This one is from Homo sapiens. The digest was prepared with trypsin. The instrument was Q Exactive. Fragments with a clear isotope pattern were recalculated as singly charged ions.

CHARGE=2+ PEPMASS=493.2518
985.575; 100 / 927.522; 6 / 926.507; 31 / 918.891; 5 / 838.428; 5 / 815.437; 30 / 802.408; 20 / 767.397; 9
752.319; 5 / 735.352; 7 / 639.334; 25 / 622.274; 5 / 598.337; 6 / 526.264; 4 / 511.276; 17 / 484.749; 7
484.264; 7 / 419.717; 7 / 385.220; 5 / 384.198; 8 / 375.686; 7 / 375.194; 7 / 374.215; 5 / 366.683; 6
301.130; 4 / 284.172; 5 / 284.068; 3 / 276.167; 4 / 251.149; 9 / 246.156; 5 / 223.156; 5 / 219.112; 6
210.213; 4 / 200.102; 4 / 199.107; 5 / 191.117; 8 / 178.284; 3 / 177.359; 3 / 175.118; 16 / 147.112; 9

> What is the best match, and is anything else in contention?
- FAQQHQAR, 99%

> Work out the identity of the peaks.
y1 (175.118); a2 (191.117); b2 (219.112); y2 (246.156); y3 (374.215); y6-NH3²⁺ (375.686); y6²⁺ (384.198); y7²⁺ (419.717); y4 (511.276); y5 (639.334); y6 (767.397); y7 (838.428)

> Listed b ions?
b2.